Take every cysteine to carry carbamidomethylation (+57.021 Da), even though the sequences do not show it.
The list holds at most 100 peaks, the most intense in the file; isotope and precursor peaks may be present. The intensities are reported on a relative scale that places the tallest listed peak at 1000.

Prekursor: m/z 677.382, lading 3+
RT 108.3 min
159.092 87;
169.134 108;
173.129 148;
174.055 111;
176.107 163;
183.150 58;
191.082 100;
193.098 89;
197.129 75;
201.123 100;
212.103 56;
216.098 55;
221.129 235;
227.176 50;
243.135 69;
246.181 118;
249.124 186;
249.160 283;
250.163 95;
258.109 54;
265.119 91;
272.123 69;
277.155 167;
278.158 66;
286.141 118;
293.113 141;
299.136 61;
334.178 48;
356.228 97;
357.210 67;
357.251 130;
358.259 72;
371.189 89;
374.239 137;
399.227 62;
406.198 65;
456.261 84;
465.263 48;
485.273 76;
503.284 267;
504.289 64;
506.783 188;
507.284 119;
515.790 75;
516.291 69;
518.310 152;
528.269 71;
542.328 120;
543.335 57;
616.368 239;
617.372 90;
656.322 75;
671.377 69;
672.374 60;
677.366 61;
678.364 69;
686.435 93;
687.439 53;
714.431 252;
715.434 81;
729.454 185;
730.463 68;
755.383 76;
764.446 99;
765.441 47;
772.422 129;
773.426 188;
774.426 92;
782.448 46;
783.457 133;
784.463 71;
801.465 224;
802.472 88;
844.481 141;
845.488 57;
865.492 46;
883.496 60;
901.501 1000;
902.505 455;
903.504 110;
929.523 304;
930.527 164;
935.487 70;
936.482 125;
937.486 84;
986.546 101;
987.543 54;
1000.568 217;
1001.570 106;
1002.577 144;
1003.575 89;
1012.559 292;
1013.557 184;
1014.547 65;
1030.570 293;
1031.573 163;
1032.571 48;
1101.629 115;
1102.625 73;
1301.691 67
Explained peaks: 901.501: y8; 902.505: y8 13C; 929.523: b8; 1030.570: b9; 1012.559: b9-18; 503.284: y4; 714.431: b6; 616.368: y5; 221.129: a2; 801.465: b7; 1000.568: y9; 506.783: b9-18^2; 249.124: b2; 729.454: y6; 1013.557: b9-18 13C; 930.527: b8 13C; 1031.573: b9 13C; 518.310: b4; 173.129: int. TV-28; 1002.577: a9; 844.481: y7; 374.239: y3; 783.457: b7-18; 507.284: b9-18^2 13C; 286.141: int. GDL; 246.181: y2; 903.504: y8 13C2; 169.134: int. PV-28; 1001.570: y9 13C; 201.123: int. TV; 356.228: y6-18^2; 686.435: a6; 617.372: y5 13C; 1003.575: a9 13C; 802.472: b7 13C; 456.261: b8-18^2; 715.434: b6 13C; 485.273: y4-18; 197.129: int. PV; 515.790: b9^2; 784.463: b7-18 13C; 516.291: b9^2 13C; 243.135: int. LE; 272.123: int. VGD; 671.377: precursor-18^3; 730.463: y6 13C; 1301.691: b12; 504.289: y4 13C; 399.227: int. GDLL; 883.496: y8-18; 845.488: y7 13C; 216.098: int. SQ; 258.109: int. EQ; 687.439: a6 13C; 227.176: int. LL; 465.263: b8^2; 1032.571: b9 13C2
Sequence: FTLRPVSQTVGDLLEQVK
Est. probability: 99%
Runners-up: none found
Modifications: none | Share of listed intensity explained: 68% | Bond coverage: 13 of 17 | Stretches of unproven order: F1-T2, L3-R4, P5-V6, V17-K18

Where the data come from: Organism of origin: Bombyx mori. Experimental condition: material: whole animal; time: egg, freshly laid (white); stage: egg. Cleavage enzyme: trypsin. Instrument and fragmentation method: Orbitrap Exploris 480, HCD.